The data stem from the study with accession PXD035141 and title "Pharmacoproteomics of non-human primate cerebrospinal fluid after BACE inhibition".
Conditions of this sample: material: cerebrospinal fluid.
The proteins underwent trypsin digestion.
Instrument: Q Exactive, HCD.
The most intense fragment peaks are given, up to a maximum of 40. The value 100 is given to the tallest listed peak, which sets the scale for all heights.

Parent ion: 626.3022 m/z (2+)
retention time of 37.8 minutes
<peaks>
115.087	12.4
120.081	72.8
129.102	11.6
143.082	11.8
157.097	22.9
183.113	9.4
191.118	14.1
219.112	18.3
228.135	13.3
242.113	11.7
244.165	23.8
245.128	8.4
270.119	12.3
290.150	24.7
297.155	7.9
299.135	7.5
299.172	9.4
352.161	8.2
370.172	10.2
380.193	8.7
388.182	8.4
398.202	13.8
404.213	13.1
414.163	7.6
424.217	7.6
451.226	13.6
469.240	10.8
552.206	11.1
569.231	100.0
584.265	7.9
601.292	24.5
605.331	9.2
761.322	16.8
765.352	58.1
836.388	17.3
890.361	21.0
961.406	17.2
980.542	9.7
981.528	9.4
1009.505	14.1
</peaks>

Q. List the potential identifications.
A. VGASTAPVPSDNH, 0.99

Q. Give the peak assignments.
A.
129.102  a2
157.097  b2
228.135  b3
270.119  y2
297.155  b4-H2O
398.202  b5-H2O
414.163  int PSDN
469.240  b6-H2O
552.206  y5-NH3
569.231  y5
765.352  y7
836.388  y8